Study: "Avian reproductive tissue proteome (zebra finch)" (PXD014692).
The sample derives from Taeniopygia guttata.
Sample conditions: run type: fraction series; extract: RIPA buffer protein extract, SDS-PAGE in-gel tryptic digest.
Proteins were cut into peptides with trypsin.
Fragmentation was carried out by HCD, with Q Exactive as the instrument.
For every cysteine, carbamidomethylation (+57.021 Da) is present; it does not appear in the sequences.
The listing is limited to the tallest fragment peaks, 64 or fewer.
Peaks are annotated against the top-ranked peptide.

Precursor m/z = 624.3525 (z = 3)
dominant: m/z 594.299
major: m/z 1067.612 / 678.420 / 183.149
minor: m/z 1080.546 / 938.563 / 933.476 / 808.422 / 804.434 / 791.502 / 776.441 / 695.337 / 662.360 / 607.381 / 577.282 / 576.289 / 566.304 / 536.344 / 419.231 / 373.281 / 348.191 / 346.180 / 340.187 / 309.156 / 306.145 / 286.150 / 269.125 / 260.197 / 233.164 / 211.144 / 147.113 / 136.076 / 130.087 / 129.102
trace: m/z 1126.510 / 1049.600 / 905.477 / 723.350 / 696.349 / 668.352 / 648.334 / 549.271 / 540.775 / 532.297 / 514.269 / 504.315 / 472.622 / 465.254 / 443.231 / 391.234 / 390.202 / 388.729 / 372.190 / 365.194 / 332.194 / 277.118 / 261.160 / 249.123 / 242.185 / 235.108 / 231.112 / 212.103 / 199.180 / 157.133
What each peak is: 147.113 = y1; 260.197 = y2; 373.281 = y3; 536.344 = y4; 607.381 = y5; 678.420 = y6; 791.502 = y7; 938.563 = y8; 1067.612 = y9; 286.150 = b2; 594.299 = b5; 346.180 = b6++; 804.434 = b7; 933.476 = b8; 1080.546 = b9; 540.775 = b9++; 668.352 = b12++; 129.102 = y1-H2O; 130.087 = y1-NH3; 242.185 = y2-H2O; 1049.600 = y9-H2O; 269.125 = b2-NH3; 365.194 = b3-H2O; 576.289 = b5-H2O; 566.304 = a5; 776.441 = a7; 905.477 = a8; 183.149 = internal PI-CO; 211.144 = internal PI; 212.103 = internal PN; 233.164 = internal FL-CO; 235.108 = internal AY; 249.123 = internal EF-CO; 261.160 = internal FL; 277.118 = internal EF; 306.145 = internal AAY; 309.156 = internal PPN; 332.194 = internal FLA; 340.187 = internal PIE; 348.191 = internal AYL; 372.190 = internal IEF-H2O; 390.202 = internal IEF; 419.231 = internal LAAY; 465.254 = internal RPPN; 648.334 = internal PPNPIE; 136.076 = imm. Y
Likeliest peptide: ERPPNPIEFLAAYLLK
Reliability: 99%
Modifications: none
Theoretical neutral mass: 1870.0353 Da
Explained intensity: 91%
Protein match: Protein dpy-30 homolog (LOC100190436, H0ZDS8)
Protein positions: 75-90
Taxon: Taeniopygia guttata